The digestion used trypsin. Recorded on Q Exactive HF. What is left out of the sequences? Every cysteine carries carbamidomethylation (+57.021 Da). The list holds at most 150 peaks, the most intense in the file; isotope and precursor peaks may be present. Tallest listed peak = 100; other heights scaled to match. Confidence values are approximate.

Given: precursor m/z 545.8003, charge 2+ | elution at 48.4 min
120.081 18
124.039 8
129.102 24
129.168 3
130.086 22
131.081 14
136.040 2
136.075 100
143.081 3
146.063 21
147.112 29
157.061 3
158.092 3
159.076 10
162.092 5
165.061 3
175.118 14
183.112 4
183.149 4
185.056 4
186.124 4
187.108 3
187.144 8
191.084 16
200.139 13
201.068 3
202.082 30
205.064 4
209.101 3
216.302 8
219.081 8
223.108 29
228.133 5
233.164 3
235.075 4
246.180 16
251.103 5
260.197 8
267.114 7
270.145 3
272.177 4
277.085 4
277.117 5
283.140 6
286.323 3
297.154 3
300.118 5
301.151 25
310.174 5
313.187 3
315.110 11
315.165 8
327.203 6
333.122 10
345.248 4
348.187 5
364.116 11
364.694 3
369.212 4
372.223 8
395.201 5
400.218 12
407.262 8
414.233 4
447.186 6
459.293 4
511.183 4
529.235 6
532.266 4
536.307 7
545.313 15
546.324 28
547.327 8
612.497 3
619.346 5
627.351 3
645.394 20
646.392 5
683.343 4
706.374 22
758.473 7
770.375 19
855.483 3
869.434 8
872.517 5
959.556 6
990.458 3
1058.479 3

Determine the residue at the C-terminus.
That is lysine (K).

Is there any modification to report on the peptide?
Modifications to report: none.

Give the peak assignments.
129.102 (y1-H2O) | 130.086 (y1-NH3) | 147.112 (y1) | 191.084 (a2) | 201.068 (b2-H2O) | 219.081 (b2) | 246.180 (y2) | 283.140 (internal-VSN-H2O) | 297.154 (internal-SNL-H2O) | 301.151 (internal-VSN) | 313.187 (internal-NVV) | 315.110 (b3-H2O) | 315.165 (internal-SNL) | 327.203 (internal-NLV) | 333.122 (b3) | 345.248 (y3) | 400.218 (internal-VSNV) | 414.233 (internal-SNLV) | 459.293 (y4) | 645.394 (y6) | 646.392 (y6 isotope) | 758.473 (y7) | 855.483 (y8-NH3) | 872.517 (y8) | 959.556 (y9)

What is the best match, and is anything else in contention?
MSNLVSNVVK
Estimated confidence: very high
Probable second peptide in the scan: ASYSM[+15.9949]EFLK (2+, m/z 546.26): 159.076 (b2) | 260.197 (y2) | 407.262 (y3) | 536.307 (y4) | 683.343 (y5) | 770.375 (y6)